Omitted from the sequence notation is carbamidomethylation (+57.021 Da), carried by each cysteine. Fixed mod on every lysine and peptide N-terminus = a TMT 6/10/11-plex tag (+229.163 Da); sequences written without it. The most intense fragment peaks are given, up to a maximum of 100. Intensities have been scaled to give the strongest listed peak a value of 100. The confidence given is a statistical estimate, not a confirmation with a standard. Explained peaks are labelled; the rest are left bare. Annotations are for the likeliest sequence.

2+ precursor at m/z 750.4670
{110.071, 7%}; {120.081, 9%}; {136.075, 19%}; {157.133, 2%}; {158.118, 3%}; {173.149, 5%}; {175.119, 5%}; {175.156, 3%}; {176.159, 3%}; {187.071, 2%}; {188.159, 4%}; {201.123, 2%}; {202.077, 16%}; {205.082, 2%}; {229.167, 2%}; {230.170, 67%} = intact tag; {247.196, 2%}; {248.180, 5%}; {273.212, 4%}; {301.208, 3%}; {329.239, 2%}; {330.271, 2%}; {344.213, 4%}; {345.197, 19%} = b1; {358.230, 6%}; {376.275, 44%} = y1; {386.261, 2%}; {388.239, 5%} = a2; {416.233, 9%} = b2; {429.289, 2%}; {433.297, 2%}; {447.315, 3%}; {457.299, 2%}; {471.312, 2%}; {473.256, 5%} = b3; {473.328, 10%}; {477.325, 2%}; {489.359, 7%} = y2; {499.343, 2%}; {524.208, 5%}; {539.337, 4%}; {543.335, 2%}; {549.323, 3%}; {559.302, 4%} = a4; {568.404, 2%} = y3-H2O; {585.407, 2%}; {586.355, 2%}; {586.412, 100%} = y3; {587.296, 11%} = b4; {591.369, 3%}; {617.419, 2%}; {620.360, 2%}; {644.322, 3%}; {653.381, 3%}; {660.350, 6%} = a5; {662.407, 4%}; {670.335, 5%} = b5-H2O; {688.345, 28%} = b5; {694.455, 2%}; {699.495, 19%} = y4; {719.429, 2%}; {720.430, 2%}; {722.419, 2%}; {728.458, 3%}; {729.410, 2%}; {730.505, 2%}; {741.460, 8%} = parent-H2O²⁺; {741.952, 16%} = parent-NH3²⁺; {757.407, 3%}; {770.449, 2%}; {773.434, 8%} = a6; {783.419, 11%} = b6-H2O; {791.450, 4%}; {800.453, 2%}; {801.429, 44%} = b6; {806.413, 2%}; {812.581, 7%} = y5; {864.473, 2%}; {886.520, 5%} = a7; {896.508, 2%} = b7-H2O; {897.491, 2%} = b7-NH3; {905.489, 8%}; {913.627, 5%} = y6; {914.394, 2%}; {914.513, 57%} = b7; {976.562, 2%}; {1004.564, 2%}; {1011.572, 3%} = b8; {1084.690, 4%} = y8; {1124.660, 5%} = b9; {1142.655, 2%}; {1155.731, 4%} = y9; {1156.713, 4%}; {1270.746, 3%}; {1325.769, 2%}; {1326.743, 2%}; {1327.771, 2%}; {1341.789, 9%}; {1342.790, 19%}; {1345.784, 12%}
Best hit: DAGNTIIPLK
How sure: 99%
Alternative assignments: none found
Modified residues: only the fixed ones
Formula: C62[13C]8H120N14[15N]2O19
Theoretical neutral mass: 1498.9125 Da
Precursor error: +4.6 ppm
Share of listed intensity explained: 65%
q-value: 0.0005
Observed mass: 1498.919 Da
Residues the ladder does not order: none

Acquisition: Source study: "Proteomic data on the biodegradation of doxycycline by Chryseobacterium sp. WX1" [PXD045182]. Material from Chryseobacterium sp. P567 was analysed. The digesting enzyme was trypsin. The spectra come from Orbitrap Exploris 480, and fragmentation was by HCD.